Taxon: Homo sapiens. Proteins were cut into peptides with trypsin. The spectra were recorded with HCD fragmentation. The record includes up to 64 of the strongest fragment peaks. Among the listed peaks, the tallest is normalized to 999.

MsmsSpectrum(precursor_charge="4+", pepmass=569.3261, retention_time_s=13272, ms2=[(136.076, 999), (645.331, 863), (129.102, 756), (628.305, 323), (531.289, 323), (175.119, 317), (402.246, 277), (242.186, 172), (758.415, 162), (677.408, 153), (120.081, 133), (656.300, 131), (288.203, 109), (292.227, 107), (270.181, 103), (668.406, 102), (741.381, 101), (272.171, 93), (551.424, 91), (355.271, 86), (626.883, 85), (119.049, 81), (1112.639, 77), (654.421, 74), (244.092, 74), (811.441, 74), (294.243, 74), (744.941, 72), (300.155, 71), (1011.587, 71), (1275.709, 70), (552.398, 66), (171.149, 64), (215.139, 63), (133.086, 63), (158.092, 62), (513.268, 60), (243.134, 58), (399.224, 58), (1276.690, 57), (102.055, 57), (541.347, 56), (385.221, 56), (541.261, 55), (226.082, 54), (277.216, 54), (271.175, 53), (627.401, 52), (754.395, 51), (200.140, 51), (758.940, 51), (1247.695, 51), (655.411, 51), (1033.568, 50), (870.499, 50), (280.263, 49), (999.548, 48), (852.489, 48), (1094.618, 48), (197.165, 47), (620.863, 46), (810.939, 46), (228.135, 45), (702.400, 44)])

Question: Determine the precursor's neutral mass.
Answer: 2273.275 Da [(m/z − 1.00728) × 4].

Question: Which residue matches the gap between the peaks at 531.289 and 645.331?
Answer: The interval measures 114.042 and matches asparagine (N), residue mass 114.043.

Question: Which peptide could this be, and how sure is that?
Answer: IKLEGIITRVETYLNENLR 98%

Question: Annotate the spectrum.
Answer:
- 175.12: y1
- 288.20: y2
- 402.25: y3
- 531.29: y4
- 645.33: y5
- 758.42: y6
- 754.40: y12++
- 810.94: y13++
- 242.19: b2
- 355.27: b3
- 654.42: b6
- 626.88: b11++
- 677.41: b12++
- 758.94: b13++
- 158.09: y1-NH3
- 385.22: y3-NH3
- 628.31: y5-NH3
- 668.41: b12-H2O++
- 200.14: int LN-CO
- 215.14: int IT
- 226.08: int NE-H2O
- 228.14: int LN
- 243.13: int LE
- 244.09: int NE
- 300.16: int LEG
- 102.06: Imm-E
- 136.08: Imm-Y
- 811.44: y13++ M+1

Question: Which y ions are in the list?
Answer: y1, y2, y3, y4, y5, y6, y12 and y13.

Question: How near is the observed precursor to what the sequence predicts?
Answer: The expected m/z is 569.3259, making the error +0.4 ppm.

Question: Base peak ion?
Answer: m/z 136.076: Imm-Y, the immonium ion of tyrosine.

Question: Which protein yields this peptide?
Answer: Structural maintenance of chromosomes protein 3 (SMC3, Q9UQE7), residues 819 to 837.